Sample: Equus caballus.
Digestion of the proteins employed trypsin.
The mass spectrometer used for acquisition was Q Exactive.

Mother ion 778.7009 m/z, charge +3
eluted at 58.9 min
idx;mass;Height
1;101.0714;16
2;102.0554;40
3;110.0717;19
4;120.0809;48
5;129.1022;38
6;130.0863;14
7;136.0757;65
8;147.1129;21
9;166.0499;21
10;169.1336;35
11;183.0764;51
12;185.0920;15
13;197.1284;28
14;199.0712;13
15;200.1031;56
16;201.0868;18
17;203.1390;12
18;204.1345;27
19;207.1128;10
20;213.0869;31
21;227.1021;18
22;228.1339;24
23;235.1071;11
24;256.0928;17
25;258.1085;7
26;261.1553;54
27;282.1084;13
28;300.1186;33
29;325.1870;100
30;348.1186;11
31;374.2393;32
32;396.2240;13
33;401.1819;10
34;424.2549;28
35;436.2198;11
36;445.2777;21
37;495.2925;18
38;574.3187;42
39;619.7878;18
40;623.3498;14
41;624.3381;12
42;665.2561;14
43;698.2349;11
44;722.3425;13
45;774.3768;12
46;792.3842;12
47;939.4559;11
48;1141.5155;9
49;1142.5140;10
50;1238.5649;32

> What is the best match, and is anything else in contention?
AQPVQVAEGSEPDSFW(diox)EALGGK (prob. 0.90)

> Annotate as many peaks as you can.
147.1129 [y1] | 204.1345 [y2] | 261.1553 [y3] | 374.2393 [y4] | 445.2777 [y5] | 574.3187 [y6] | 792.3842 [y7] | 939.4559 [y8] | 1141.5155 [y10] | 1238.5649 [y11] | 619.7878 [y11++] | 200.1031 [b2] | 396.2240 [b4] | 623.3498 [b6] | 129.1022 [y1-H2O] | 130.0863 [y1-NH3] | 774.3768 [y7-H2O] | 183.0764 [b2-NH3] | 169.1336 [int. PV-CO] | 185.0920 [int. PD-CO] | 197.1284 [int. PV] | 201.0868 [int. AE] | 207.1128 [int. SF-CO] | 213.0869 [int. PD] | 227.1021 [int. EP] | 228.1339 [int. VQ] | 235.1071 [int. SF] | 258.1085 [int. AEG] | 282.1084 [int. PDS-H2O] | 300.1186 [int. PDS] | 325.1870 [int. QPV] | 348.1186 [int. W(diox)E] | 424.2549 [int. PVQV] | 495.2925 [int. PVQVA] | 624.3381 [int. PVQVAE] | 665.2561 [int. PDSFW(diox)] | 101.0714 [immonium Q] | 102.0554 [immonium E] | 120.0809 [immonium F] | 1142.5140 [y10 iso1]

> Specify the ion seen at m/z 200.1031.
For m/z 200.1031, the assignment is b2: the first 2 residues (AQ), charge 1+.

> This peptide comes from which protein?
Gelsolin (GSN, Q28372), residues 576 to 597 (other genes whose proteins hold it: 1).